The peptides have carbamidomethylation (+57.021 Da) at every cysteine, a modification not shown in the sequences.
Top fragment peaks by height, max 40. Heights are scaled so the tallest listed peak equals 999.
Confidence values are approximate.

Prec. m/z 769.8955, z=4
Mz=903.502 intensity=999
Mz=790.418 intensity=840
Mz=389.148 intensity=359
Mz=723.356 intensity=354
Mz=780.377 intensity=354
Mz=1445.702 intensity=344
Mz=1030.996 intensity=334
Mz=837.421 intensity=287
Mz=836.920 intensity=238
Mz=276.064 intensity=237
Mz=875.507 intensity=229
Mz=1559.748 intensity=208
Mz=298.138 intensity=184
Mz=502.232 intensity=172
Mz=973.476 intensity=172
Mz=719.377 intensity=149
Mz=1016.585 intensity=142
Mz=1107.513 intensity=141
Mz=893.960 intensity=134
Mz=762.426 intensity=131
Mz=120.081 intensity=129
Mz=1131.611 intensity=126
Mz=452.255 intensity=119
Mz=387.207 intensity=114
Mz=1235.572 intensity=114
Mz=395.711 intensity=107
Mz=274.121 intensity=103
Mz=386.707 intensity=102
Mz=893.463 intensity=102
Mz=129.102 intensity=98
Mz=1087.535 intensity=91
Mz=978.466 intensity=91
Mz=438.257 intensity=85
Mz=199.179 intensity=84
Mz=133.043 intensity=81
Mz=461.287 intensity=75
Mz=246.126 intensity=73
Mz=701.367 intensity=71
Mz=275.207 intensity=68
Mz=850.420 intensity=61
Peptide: LRQFSSALIDCLINPLQEQMEEWKK
Certainty: 0.99
Mods: only the fixed ones; Formula: C136H218N36O41S2; Error: +0.2 ppm; Explained intensity: 96%; Protein match: Protein MTSS 1 (MTSS1, O43312); Order taken from the database: L1-S6, P15-L16, M20-E22
Labelled peaks: 120.08 imm F, 129.10 y1-H2O, 133.04 imm C(cam), 246.13 internal CL-CO, 274.12 internal CL, 275.21 y2, 276.06 internal DC, 386.71 b7-H2O 2+, 387.21 internal CLI, 389.15 internal IDC, 395.71 b7 2+, 452.26 b8 2+, 461.29 y3, 502.23 internal LIDC, 701.37 b6-H2O, 719.38 b6, 723.36 y11 2+, 762.43 a7, 780.38 y12 2+, 790.42 b7, 836.92 y13 2+, 837.42 y13 2+ isotope, 850.42 y6, 875.51 a8, 893.46 y14 2+, 893.96 y14 2+ isotope, 903.50 b8, 973.48 y15 2+, 978.47 y7, 1016.59 b9, 1031.00 y16 2+, 1087.54 y17 2+, 1107.51 y8, 1131.61 b10, 1235.57 y9, 1445.70 y11, 1559.75 y12

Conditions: Sample origin: Homo sapiens. The sample: extract: whole proteome; method: triplex SILAC (light/medium/heavy), basic reversed-phase fractionation, Q Exactive; silac mix: light lenalidomide 1 uM, medium lenalidomide 10 uM, heavy DMSO; fraction: 10. Protein digestion was performed with trypsin. The fragments were produced by HCD.